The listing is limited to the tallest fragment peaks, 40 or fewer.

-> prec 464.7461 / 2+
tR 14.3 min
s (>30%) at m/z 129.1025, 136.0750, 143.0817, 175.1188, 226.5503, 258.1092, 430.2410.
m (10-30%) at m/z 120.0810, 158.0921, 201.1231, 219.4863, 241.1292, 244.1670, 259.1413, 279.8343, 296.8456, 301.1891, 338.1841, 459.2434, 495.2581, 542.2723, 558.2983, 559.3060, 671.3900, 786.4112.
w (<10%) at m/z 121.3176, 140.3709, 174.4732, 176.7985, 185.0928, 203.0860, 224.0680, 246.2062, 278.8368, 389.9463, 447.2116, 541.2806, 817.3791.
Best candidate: AADLQPASR
Confidence: secure, 99%
Mods: none; Elemental formula: C38H65N13O14; Theoretical neutral mass: 927.4774 Da; Precursor error: +0.3 ppm; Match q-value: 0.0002; Measured neutral mass: 927.478 Da
Annotated peaks: y1 +R at 175.1188, y4 +PAS at 430.2410, y5 +Q at 558.2983, y6 +L at 671.3900, y7 +D at 786.4112, b2 +AA at 143.0817, b3 +D at 258.1092, y1-NH3 at 158.0921, y5-NH3 at 541.2806

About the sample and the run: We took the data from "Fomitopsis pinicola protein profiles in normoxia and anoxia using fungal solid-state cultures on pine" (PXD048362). The sample was sourced from Fomitopsis pinicola. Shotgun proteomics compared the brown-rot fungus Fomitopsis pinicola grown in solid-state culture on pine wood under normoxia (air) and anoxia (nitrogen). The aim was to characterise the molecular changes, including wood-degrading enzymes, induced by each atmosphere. Protease: trypsin. The instrument used was Orbitrap Exploris 480.